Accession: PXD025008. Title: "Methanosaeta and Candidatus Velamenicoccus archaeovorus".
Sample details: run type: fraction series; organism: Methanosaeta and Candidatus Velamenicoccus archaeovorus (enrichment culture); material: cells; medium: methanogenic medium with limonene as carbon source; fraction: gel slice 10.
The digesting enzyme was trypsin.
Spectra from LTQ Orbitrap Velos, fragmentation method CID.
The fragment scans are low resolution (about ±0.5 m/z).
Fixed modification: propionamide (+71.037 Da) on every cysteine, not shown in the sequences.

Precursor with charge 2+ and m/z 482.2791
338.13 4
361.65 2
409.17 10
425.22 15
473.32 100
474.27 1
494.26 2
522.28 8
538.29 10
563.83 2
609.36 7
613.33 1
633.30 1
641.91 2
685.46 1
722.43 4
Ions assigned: 425.22: y3+ +YDK | 538.29: y4+ +I | 609.36: y5+ +A | 722.43: y6+ +L | 338.13: b3-NH3+ | 522.28: b5-NH3+ | 409.17: b4-NH3+ or y7-H2O++ | 473.32: parent-H2O++
ID: QLLAIYDK (99%)
Calculated monoisotopic mass: 962.5437 Da
Precursor mass error: -0.0 ppm
Matched intensity: 93%
Precursor neutral mass: 962.544 Da
Order not shown by the fragments: Q1-L2, Y6-K8